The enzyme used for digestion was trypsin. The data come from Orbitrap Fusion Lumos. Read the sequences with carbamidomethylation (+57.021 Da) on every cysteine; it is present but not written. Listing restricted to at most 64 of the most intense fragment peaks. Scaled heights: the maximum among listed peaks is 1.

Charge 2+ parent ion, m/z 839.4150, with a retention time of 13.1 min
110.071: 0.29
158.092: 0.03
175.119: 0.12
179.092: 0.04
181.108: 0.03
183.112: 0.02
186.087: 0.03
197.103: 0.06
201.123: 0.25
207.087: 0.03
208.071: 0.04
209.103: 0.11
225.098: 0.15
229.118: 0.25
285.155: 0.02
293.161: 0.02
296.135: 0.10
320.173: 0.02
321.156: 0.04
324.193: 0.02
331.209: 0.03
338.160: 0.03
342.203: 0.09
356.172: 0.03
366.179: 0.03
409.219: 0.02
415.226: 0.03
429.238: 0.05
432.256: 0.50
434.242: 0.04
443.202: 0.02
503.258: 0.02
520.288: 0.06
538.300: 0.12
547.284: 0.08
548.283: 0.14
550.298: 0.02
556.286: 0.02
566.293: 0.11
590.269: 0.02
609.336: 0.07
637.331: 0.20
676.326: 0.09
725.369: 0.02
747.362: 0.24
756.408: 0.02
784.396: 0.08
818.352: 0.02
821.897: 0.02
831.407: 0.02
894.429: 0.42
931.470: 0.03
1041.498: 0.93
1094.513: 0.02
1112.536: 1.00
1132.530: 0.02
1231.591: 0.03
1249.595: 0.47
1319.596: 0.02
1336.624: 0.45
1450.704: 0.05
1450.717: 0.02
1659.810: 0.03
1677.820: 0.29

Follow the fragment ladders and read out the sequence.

The precursor at m/z 839.4150, charge 2+, has a neutral mass of 1676.815 Da.

In the y series, reading runs from the C-terminus and begins at water plus a proton (19.018):
y1 175.119: +156.101 = R
y 331.209: +156.090 = a gap that could be R, or G + V
y 432.256: +101.047 = T
y 547.284: +115.028 = D
y 676.326: +129.042 = E
y 747.362: +71.036 = A
y 894.429: +147.067 = F
y 1041.498: +147.069 = F
y 1112.536: +71.038 = A
y 1249.595: +137.059 = H
y 1336.624: +87.029 = S
Delta mass, final y ion to intact peptide (MH+): 341.20 = a gap (residues unknown)

b series | from N-terminus | start H+ (1.007):
b2 229.118: +228.111 = a gap that could be D + L/I, or E + V, or M + P
b3 342.203: +113.085 = L/I
b4 429.238: +87.035 = S
b5 566.293: +137.055 = H
b6 637.331: +71.038 = A
b7 784.396: +147.065 = F
b8 931.470: +147.074 = F

Putting the steps together: {228.111}LSHAFFAEDT{156.090}R. This is not a full sequence. I and L are not distinguished.

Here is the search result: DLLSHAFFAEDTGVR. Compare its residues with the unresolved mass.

- DL: calculated 228.111, observed 228.111
- GV: calculated 156.090, observed 156.090
Its calculated mass is 1676.816 Da, and the precursor gives 1676.815.

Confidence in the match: high, 99%
Ions assigned:
Imm-H: 110.071
y(1)-NH3: 158.092
y(1): 175.119
HA-CO internal: 181.108
SH-CO internal: 197.103
a(2): 201.123
SH-H2O internal: 207.087
HA internal: 209.103
SH internal: 225.098
b(2): 229.118
SHA internal: 296.135
b(3)-H2O: 324.193
y(3): 331.209
b(3): 342.203
HAF internal: 356.172
AFF internal: 366.179
LSHA internal: 409.219
y(4)-NH3: 415.226
b(4): 429.238
y(4): 432.256
SHAF internal: 443.202
a(5): 538.300
y(5): 547.284
b(5)-H2O: 548.283
b(5): 566.293
a(6): 609.336
b(6): 637.331
y(6): 676.326
y(7): 747.362
a(7): 756.408
b(7): 784.396
y(8): 894.429
b(8): 931.470
y(9): 1041.498
y(10): 1112.536
y(11)-H2O: 1231.591
y(11): 1249.595
y(12)-NH3: 1319.596
y(12): 1336.624
precursor: 1677.820